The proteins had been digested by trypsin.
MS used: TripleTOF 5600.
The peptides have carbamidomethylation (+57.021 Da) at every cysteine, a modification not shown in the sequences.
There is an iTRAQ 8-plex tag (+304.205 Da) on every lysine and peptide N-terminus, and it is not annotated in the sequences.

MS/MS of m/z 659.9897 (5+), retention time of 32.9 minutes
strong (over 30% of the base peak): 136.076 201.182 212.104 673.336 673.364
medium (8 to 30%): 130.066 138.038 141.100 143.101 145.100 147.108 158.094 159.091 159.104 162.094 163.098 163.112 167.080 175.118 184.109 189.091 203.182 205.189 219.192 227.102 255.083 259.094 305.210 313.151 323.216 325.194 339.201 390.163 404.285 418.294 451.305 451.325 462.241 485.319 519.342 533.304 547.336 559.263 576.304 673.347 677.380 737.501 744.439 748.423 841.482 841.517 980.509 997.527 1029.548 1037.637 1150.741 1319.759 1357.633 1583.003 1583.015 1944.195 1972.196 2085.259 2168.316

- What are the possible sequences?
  {"KGSVGIKPEYLTIPNIPNTWR": 0.99}

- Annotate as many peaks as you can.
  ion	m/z
imm(Y)	136.076
y1-17	158.094
imm(W)	159.091
y1	175.118
whole tag	305.210
internal PEY	390.163
y3	462.241
y4-17	559.263
y5	673.347
b1	737.501
y8-17	980.509
y8	997.527
b5	1037.637
b6	1150.741
b7	1583.015
a10	1944.195
b10	1972.196
b11	2085.259
b12-18	2168.316

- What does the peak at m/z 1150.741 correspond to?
  Identity of m/z 1150.741: b6 - the first 6 residues (KGSVGI), charge 1+.

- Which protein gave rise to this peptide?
  NADP-dependent oxidoreductase domain-containing protein (Ahy_A02g007102, A0A445EBL3), residues 122 to 142 (other genes whose proteins hold it: 1).

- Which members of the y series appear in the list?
  y1, y3, y5 and y8.

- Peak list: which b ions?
  b1, b5, b6, b7, b10 and b11.